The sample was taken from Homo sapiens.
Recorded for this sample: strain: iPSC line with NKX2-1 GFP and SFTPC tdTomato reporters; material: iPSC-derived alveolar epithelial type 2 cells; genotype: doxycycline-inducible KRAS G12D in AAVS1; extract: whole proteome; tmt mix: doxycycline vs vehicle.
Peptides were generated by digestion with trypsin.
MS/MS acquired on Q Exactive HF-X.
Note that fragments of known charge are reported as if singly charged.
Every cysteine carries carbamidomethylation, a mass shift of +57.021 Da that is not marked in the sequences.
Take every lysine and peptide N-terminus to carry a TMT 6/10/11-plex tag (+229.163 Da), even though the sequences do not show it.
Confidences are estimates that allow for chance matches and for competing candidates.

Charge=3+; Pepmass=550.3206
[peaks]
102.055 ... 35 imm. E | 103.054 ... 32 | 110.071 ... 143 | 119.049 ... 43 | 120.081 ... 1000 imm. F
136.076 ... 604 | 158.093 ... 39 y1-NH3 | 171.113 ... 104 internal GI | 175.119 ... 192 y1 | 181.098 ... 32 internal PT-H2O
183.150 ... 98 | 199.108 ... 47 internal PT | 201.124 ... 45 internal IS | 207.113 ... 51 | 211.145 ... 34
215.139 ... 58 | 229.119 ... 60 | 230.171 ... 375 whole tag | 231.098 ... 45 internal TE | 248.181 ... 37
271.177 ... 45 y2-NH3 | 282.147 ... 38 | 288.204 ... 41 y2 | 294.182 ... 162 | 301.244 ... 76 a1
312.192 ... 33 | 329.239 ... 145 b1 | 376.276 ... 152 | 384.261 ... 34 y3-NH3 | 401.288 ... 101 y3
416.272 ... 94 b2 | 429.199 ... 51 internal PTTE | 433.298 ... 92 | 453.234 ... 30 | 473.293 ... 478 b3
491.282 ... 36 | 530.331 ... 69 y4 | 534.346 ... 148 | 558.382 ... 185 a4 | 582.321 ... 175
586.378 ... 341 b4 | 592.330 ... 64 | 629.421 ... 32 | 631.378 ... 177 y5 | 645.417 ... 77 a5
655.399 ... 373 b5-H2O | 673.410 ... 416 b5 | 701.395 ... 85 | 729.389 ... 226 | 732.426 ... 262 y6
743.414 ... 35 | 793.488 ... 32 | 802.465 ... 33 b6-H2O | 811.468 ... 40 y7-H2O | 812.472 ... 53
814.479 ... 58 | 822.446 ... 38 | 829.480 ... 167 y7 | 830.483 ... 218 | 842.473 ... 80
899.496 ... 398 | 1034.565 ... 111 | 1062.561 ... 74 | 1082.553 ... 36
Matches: {"VSGISFPTTELLR": "99%"}
Modifications: only the fixed ones
Precursor error: +0.1 ppm
Cleavages seen: 12 of 12
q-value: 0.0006
Source protein: Threonine--tRNA ligase, mitochondrial (TARS2, Q9BW92)
Protein positions: 276-288
Precursor neutral mass: 1647.940 Da
Residues whose order the peaks leave open: none